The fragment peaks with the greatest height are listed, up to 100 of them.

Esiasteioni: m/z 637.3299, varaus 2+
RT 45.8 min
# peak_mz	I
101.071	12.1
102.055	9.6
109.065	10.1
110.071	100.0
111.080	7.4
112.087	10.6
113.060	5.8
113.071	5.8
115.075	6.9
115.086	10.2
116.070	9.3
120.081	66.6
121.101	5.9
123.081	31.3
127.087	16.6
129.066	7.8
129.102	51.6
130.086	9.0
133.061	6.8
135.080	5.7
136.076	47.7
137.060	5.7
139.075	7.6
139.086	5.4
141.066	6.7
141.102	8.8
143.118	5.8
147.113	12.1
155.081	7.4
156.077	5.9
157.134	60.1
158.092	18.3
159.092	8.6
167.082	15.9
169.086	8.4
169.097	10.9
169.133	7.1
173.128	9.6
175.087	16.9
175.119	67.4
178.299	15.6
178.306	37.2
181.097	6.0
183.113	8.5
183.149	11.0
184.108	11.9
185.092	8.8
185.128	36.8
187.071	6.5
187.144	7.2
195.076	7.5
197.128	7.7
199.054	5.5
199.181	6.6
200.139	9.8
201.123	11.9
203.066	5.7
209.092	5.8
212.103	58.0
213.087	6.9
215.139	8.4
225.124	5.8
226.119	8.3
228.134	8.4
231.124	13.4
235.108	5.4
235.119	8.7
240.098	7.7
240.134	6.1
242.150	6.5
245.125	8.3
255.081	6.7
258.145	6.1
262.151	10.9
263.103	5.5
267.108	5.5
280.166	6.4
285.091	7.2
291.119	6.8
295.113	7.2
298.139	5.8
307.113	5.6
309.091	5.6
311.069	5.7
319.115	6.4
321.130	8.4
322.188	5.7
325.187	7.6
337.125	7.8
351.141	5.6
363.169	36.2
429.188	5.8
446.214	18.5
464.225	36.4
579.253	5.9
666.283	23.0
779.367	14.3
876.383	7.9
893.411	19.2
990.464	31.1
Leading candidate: ALVPNISDW(ox)SR
How sure: 0.90
Modified residues: oxidation on W9
Monoisotopic mass: 1272.6463 Da
Explained intensity: 27%
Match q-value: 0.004
Neutral mass: 1272.645 Da
Residues the ladder does not order: A1-L2
Peak assignments: y1 at 175.119; y2 at 262.151; y3 at 464.225; y4 at 579.253; y5 at 666.283; y6 at 779.367; y7 at 893.411; y8 at 990.464; b2 at 185.128; y1-NH3 at 158.092; y2-NH3 at 245.125; y3-H2O at 446.214; y7-NH3 at 876.383; a2 at 157.134; PNI internal at 325.187; immonium R-NH3 at 112.087; immonium W at 159.092

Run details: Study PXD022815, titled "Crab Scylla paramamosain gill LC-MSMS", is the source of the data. The sample was taken from Scylla paramamosain. Peptides were produced with trypsin as the protease. Acquisition details: instrument Orbitrap Fusion Lumos, fragmentation HCD.